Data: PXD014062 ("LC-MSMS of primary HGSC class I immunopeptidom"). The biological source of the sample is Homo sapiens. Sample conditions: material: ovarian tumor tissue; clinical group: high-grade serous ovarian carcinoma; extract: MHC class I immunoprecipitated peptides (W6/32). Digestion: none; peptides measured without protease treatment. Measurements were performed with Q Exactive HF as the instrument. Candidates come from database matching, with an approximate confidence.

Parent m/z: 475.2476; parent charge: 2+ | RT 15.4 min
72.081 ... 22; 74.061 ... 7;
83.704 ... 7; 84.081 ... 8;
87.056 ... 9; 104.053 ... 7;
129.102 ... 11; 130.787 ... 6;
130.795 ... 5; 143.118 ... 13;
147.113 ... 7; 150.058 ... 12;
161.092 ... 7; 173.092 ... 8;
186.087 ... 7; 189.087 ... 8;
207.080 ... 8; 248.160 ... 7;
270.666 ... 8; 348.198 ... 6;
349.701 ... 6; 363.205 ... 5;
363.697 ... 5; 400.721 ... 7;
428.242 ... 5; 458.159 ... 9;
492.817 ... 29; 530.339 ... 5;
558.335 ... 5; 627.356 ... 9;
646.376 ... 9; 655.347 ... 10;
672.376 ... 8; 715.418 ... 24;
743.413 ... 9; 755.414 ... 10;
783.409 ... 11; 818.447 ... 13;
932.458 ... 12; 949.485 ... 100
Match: SRSKVNAGM - very high
Modified residues: none
Theoretical neutral mass: 948.4811 Da
Error: -0.5 ppm
Matched intensity: 57%
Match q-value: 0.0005
Source protein: Zinc finger MYM-type protein 2 (ZMYM2, Q9UBW7)
Residues whose order the peaks leave open: S1-V5
Fragment matches: 72.081 (immonium V), 84.081 (immonium K-17), 87.056 (immonium N), 104.053 (immonium M), 150.058 (y1), 207.080 (y2), 270.666 (b5-18^2+), 363.205 (b7-18^2+), 363.697 (b7-17^2+), 400.721 (b8^2+), 530.339 (a5), 558.335 (b5), 655.347 (b6-17), 672.376 (b6), 715.418 (a7), 743.413 (b7), 783.409 (b8-17), 949.485 (precursor)